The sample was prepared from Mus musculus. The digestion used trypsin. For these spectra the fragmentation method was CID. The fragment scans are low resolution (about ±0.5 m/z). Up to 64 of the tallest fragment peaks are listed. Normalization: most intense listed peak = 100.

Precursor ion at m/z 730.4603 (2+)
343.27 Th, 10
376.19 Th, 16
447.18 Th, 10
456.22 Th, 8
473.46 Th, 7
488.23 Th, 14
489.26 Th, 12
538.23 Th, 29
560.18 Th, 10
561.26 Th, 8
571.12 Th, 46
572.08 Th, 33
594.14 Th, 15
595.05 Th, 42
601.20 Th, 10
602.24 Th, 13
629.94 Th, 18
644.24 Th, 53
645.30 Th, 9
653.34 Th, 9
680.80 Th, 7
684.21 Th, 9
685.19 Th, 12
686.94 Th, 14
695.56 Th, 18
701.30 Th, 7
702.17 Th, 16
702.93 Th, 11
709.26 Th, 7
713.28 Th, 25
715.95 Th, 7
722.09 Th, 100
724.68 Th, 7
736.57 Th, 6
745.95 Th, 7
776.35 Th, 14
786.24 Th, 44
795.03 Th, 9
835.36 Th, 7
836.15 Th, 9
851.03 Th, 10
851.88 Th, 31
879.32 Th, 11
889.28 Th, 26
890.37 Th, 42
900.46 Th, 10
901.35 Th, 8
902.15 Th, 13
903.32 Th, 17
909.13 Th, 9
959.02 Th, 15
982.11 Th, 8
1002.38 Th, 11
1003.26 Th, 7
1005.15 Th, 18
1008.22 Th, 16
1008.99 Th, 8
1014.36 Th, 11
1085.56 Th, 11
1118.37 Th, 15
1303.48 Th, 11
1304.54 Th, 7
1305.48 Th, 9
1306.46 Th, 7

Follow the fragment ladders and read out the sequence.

The neutral mass is 1458.906 Da for the 2+ precursor at m/z 730.4603.

With water plus a proton (19.018) as the starting point, the y ladder from the C-terminus reads:
y1 376.19: +357.17 = K(+229.16)
y2 447.18: +70.99 = A
y3 560.18: +113.00 = L/I
y5 776.35: +216.17 = a gap consistent with D + T, or E + S
y6 889.28: +112.93 = L/I
MH+ exceeds the last y ion by 570.63, corresponding to residues left unassigned

Starting from a proton (1.007), the b series reads from the N-terminus:
b1 343.27: +342.26 = L/I with the terminal +229.16
b2 456.22: +112.95 = L/I
b3 571.12: +114.90 = D
b4 684.21: +113.09 = L/I
b6 900.46: +216.25 = a gap consistent with D + T, or E + S
(MH+ - H2O) less the final b ion: 541.44 = residues left unassigned

The steps fix [TMT6plex]-LLDL[gap 216.25]LAK[TMT6plex], where a mass stands for residues that they leave open. L is written for L/I.

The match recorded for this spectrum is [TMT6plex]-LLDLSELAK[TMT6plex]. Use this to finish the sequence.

Gap 216.25 -> SE (216.075)
Calculated mass 1458.906 Da; observed 1458.906 Da.

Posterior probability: 99%
Fragment matches: [(343.27, "b1"), (376.19, "y1"), (447.18, "y2"), (456.22, "b2"), (560.18, "y3"), (571.12, "b3"), (684.21, "b4"), (776.35, "y5"), (889.28, "y6"), (900.46, "b6")]